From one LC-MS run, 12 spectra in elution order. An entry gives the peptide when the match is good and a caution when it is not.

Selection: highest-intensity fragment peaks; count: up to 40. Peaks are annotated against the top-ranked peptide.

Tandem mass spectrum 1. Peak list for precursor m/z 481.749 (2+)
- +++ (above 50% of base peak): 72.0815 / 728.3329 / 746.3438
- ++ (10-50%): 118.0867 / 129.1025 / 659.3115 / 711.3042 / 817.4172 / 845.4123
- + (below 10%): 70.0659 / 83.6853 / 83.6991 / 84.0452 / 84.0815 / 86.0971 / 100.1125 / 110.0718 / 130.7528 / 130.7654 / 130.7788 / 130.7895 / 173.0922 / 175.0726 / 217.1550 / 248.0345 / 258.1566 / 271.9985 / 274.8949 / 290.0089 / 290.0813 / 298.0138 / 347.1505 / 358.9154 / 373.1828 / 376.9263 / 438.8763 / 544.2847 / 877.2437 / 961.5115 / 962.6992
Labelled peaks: 118.0867 y1 +V, 217.1550 y2 +V, 258.1566 b2 +TR, 544.2847 b5 +ATN, 659.3115 b6 +D, 746.3438 b7 +S, 845.4123 b8 +V, 728.3329 b7-H2O, 817.4172 a8, 173.0922 internal AT, 72.0815 imm. V
Best match: TRATNDSVV (very strong)

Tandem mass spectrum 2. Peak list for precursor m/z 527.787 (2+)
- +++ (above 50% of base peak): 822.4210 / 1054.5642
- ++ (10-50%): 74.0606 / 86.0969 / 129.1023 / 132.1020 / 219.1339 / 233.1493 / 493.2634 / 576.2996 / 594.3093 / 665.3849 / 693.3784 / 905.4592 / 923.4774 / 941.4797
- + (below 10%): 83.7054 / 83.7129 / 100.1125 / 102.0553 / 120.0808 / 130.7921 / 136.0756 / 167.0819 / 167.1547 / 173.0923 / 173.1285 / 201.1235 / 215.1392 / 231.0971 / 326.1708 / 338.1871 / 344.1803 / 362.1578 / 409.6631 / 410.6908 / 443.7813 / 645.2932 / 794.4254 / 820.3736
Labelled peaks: 132.1020 y1 +L, 233.1493 y2 +T, 493.2634 b4, 594.3093 b5 +T, 693.3784 b6 +V, 822.4210 b7 +E, 923.4774 b8 +T, 215.1392 y2-H2O, 344.1803 y3-H2O, 576.2996 b5-H2O, 338.1871 b6-H2O++, 905.4592 b8-H2O, 665.3849 a6, 794.4254 a7, 1054.5642 parent, 173.1285 internal TV-CO, 201.1235 internal TV, 231.0971 internal ET, 74.0606 imm. T, 86.0969 imm. L/I, 102.0553 imm. E
Best match: RHAQTVETL (very strong)

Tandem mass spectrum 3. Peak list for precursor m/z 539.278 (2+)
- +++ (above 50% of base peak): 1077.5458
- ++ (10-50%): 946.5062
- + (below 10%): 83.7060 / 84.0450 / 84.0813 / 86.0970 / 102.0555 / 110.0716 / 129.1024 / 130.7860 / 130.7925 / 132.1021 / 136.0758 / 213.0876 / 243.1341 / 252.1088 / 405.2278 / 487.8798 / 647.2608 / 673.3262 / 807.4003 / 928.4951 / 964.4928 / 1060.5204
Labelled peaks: 405.2278 y3 +VRM, 807.4003 y7, 673.3262 b6, 928.4951 b8 +VR, 1077.5458 parent, 84.0450 imm. E-H2O, 102.0555 imm. E
Best match: NRSSVEVRM (strong)

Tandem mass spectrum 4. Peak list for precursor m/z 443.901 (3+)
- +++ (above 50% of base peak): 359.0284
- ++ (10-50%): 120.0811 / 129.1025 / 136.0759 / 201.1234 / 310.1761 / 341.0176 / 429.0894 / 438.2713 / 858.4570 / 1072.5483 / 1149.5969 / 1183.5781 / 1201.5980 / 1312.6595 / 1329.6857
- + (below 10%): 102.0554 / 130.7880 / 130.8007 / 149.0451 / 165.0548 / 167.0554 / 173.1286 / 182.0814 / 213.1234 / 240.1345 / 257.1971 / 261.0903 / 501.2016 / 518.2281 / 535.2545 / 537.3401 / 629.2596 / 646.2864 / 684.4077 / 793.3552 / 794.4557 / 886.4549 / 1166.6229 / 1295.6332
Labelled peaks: 182.0814 y1 +Y, 310.1761 y2 +K, 438.2713 y3 +K, 537.3401 y4 +V, 684.4077 y5 +F, 1072.5483 y8 +MEQ, 1201.5980 y9 +E, 518.2281 b4, 646.2864 b5 +Q, 793.3552 b6 +F, 1183.5781 y9-H2O, 240.1345 b2-H2O, 501.2016 b4-NH3, 629.2596 b5-NH3, 1329.6857 parent, 102.0554 imm. E, 120.0811 imm. F, 136.0759 imm. Y
Best match: KEMEQFVKKY (very strong)

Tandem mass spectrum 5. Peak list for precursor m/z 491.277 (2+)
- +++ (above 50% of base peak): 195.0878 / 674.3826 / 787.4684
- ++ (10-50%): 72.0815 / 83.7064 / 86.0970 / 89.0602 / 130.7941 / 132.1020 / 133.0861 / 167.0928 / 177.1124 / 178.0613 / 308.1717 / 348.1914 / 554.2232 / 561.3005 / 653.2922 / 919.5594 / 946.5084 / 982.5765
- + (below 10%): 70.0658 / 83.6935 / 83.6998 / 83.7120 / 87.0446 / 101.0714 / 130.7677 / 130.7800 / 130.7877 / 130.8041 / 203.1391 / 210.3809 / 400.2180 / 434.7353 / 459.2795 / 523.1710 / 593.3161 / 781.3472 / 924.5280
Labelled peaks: 132.1020 y1 +L, 203.1391 y2 +A, 561.3005 y5 +SRD, 674.3826 y6 +I, 787.4684 y7 +I, 924.5280 y8 +H, 195.0878 b2 +GH, 308.1717 b3 +I, 167.0928 a2, 86.0970 imm. L/I
Best match: GHIISRDAL (very strong)

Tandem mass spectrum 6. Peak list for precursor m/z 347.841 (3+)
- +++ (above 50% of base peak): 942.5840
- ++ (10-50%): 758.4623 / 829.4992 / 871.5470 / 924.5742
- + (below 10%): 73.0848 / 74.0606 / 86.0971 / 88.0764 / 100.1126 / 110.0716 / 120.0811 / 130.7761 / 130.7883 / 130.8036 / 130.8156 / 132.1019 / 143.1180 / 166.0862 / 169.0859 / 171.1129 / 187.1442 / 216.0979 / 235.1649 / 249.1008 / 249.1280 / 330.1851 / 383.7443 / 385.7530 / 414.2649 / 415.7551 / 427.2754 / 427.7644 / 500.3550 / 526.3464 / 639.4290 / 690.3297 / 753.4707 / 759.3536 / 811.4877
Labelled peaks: 166.0862 y1 +F, 690.3297 b6, 759.3536 b7-H2O, 74.0606 imm. T, 86.0971 imm. L/I, 110.0716 imm. H, 120.0811 imm. F
Best match: NHSTLHSVF (moderate)

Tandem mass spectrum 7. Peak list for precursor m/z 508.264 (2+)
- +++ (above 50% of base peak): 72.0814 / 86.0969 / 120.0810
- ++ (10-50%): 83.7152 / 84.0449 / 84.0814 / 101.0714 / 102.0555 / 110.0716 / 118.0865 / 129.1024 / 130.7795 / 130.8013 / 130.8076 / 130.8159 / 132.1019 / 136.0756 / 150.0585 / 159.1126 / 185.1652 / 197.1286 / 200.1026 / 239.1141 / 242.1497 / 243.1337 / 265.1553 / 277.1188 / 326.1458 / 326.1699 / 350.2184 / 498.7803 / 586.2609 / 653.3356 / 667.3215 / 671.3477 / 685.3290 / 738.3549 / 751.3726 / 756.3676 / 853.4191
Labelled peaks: 132.1019 y1 +I, 239.1141 b2 +TH, 326.1458 b3 +S, 586.2609 b5 +PY, 685.3290 b6 +V, 756.3676 b7 +A, 242.1497 y2-H2O, 243.1337 y2-NH3, 667.3215 b6-H2O, 738.3549 b7-H2O, 200.1026 internal AQ, 72.0814 imm. V, 84.0449 imm. Q-NH3, 86.0969 imm. L/I, 101.0714 imm. Q, 110.0716 imm. H, 136.0756 imm. Y
Best match: THSPYVAQI (very strong)

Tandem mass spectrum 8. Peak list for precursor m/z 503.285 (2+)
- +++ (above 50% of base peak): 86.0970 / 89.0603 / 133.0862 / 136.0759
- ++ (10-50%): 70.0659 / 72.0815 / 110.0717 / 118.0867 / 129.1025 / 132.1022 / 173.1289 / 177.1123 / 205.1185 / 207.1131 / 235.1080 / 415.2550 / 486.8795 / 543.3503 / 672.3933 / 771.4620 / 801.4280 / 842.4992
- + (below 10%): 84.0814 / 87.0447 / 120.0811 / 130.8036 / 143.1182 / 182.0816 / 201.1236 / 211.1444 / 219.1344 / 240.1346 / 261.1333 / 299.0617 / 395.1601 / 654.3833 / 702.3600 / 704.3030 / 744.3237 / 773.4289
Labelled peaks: 118.0867 y1 +V, 205.1185 y2 +S, 415.2550 y4 +PL, 543.3503 y5 +K, 672.3933 y6 +E, 771.4620 y7 +V, 842.4992 y8 +A, 235.1080 b2 +YA, 654.3833 y6-H2O, 207.1131 a2, 173.1289 internal LS-CO, 201.1236 internal LS, 211.1444 internal PL, 70.0659 imm. P, 72.0815 imm. V, 84.0814 imm. K-NH3, 86.0970 imm. L/I, 136.0759 imm. Y
Best match: YAVEKPLSV (very strong)

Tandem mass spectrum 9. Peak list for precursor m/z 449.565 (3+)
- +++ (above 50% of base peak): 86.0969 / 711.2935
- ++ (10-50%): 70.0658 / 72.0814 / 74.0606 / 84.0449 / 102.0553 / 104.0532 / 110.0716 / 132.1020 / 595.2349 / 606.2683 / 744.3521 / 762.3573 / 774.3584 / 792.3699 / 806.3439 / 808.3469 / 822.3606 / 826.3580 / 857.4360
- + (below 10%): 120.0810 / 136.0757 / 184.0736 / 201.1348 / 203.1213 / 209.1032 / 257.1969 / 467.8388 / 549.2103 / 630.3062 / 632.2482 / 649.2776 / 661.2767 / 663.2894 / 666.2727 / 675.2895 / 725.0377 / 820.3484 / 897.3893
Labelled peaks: 132.1020 y1 +L, 630.3062 b5, 744.3521 b6 +N, 857.4360 b7 +L, 74.0606 imm. T, 84.0449 imm. E-H2O, 86.0969 imm. L/I, 102.0553 imm. E, 110.0716 imm. H
Best match: HHQNLNLQETL (strong)

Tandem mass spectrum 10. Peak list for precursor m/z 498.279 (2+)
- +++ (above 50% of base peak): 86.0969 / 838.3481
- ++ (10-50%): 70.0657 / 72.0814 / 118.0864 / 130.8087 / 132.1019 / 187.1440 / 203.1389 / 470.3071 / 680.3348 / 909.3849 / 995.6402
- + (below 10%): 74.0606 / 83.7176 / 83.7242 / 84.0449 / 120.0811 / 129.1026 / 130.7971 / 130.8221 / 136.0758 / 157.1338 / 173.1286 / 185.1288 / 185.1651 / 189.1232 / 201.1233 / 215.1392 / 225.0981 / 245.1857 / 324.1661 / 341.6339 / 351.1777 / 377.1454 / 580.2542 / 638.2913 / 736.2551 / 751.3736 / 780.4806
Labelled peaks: 132.1019 y1 +L, 203.1389 y2 +A, 225.0981 b2 +SH, 324.1661 b3 +V, 680.3348 b6 +IQD, 185.1288 y2-H2O, 72.0814 imm. V, 84.0449 imm. Q-NH3, 86.0969 imm. L/I
Best match: SHVIQDIAL (moderate); AGSHVLDAIL (very weak)
More than one sequence is compatible with the scan.

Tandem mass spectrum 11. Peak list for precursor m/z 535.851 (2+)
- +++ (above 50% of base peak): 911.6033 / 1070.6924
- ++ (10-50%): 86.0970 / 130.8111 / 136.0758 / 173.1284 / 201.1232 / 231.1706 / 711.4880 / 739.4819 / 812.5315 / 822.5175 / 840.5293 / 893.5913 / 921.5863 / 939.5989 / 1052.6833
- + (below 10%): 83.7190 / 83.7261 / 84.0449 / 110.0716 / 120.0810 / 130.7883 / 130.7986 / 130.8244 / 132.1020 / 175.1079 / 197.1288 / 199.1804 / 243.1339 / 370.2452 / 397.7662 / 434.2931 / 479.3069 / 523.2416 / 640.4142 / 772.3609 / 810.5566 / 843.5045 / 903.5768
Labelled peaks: 132.1020 y1 +L, 231.1706 y2 +V, 640.4142 b6, 739.4819 b7 +V, 370.2452 b7++, 840.5293 b8 +T, 939.5989 b9 +V, 822.5175 b8-H2O, 921.5863 b9-H2O, 711.4880 a7, 812.5315 a8, 911.6033 a9, 1070.6924 parent, 86.0970 imm. L/I
Best match: VRLTGLVTVL (moderate); ERLKLVTVL (very weak)
More than one sequence is compatible with the scan.

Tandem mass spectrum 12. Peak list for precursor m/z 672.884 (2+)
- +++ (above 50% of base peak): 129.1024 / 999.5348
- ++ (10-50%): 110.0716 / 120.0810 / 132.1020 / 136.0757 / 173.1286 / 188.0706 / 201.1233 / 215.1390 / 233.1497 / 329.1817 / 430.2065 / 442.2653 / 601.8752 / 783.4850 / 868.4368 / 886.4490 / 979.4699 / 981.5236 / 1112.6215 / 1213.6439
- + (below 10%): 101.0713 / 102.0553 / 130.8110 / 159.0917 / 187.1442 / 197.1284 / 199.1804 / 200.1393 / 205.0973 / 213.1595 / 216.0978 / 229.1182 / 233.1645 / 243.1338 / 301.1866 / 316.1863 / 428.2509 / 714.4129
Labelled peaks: 132.1020 y1 +L, 233.1497 y2 +T, 886.4490 b8, 999.5348 b9 +I, 1112.6215 b10 +I, 215.1390 y2-H2O, 868.4368 b8-H2O, 981.5236 b9-H2O, 102.0553 imm. E
Best match: KLLEEDGTIITL (strong)

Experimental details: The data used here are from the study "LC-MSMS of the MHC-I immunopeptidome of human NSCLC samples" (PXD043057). The analysed material came from Homo sapiens. Proteogenomic study of the MHC class I immunopeptidome of primary non-small cell lung cancer tumors, using sample-specific RNA-seq databases to identify MHC I-associated peptides and classify them as mutated or unmutated tumor antigens. All runs are tumor samples from individual patients, some injected twice, with no treatment or control groups. Experimental condition: material: lung tumor tissue; clinical group: non-small cell lung carcinoma; extract: MHC class I immunoprecipitation (W6/32), eluted peptides. Digestion: none; peptides measured without protease treatment. Mass spectrometer: orbitrap.